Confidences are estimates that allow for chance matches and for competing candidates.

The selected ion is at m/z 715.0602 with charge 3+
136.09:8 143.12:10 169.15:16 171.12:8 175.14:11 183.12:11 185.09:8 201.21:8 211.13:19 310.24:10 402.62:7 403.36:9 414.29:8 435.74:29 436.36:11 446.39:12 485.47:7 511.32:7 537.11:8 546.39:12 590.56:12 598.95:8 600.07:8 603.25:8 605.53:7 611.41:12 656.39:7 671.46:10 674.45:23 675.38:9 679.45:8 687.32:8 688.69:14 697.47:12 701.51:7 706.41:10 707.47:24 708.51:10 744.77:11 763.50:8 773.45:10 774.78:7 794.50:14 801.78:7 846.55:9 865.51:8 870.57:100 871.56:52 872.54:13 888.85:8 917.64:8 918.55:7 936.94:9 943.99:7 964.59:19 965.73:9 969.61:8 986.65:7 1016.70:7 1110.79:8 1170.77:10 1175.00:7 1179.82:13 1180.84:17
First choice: AVSPPPASTGVPLVPVQGQWR
Probability: 99%
Molecular formula: C98H155N27O27
Calculated monoisotopic mass: 2142.1586 Da
Bond coverage: 11 of 20
Protein's organism: Toxoplasma gondii
Precursor neutral mass: 2142.159 Da
Labelled peaks:
- a_2, 143.12
- b_2, 171.12
- y_1, 175.14
- y_7^2, 435.74
- y_8^2, 485.47
- y_4, 546.39
- y_10^2, 590.56
- y_5-H2O, 656.39
- y_5, 674.45
- y_5 M+1, 675.38
- a_8, 679.45
- b_8, 707.47
- b_8 M+1, 708.51
- y_6, 773.45
- y_16^2, 846.55
- b_10, 865.51
- y_7, 870.57
- y_7 M+1, 871.56
- b_11, 964.59
- b_11 M+1, 965.73
- y_8, 969.61
- y_10, 1179.82

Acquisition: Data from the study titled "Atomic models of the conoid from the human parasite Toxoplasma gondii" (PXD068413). Material from Toxoplasma gondii was analysed. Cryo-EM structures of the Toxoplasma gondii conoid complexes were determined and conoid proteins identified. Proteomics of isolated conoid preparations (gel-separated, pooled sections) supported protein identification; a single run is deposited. The protein sample was treated with trypsin for digestion. MS instrument: Orbitrap Eclipse. Fragments were measured at unit resolution, so match them within 0.5 m/z.